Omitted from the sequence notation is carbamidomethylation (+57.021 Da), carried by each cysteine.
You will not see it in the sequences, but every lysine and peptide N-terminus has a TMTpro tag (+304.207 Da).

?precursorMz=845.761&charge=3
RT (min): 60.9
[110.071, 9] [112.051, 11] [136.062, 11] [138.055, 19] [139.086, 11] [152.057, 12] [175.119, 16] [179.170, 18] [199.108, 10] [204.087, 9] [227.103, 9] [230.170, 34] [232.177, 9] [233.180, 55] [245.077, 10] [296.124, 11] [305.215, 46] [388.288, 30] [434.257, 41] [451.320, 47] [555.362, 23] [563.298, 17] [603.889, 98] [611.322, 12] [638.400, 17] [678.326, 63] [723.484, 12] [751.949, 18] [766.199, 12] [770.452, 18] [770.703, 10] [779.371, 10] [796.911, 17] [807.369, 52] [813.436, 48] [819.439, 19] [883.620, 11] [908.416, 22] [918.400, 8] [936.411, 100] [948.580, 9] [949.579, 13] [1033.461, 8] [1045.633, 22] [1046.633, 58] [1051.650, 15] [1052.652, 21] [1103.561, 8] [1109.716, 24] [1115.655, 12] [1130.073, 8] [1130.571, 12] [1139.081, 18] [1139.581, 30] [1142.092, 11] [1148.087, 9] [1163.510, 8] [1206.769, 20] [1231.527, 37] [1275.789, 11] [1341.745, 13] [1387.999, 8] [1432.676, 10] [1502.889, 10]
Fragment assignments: 199.108 int(EP-CO), 227.103 int(EP), 245.077 int(ED), 305.215 intact tag, 434.257 b1, 451.320 y1, 555.362 y4++, 563.298 b2, 603.889 y5++, 638.400 y6-H3PO4++, 678.326 b3, 779.371 a4, 807.369 b4, 883.620 y2, 908.416 a5, 918.400 b5-H2O, 936.411 b5, 1033.461 b6, 1109.716 y4, 1206.769 y5, 1231.527 b8-H3PO4, 1275.789 y6-H3PO4
Leading candidate: EEDEEPES(+79.97)PPEKK [very high]
Elemental formula: C88[13C]21H175N18[15N]6O41P
Monoisotopic mass: 2534.2611 Da
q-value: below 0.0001
Source protein: Nuclear ubiquitous casein and cyclin-dependent kinase substrate 1 (NUCKS1, Q9H1E3)
Protein positions: 207-219
Species: Homo sapiens
Measured neutral mass: 2534.261 Da
Residues whose order the peaks leave open: E7-S8, P10-E11

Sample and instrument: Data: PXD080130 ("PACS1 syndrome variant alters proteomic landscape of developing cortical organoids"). The sample was obtained from Homo sapiens. Sample conditions: material: cortical organoids. The peptides result from digestion with trypsin. The measurements used Orbitrap Fusion Lumos as the mass spectrometer and HCD for fragmentation.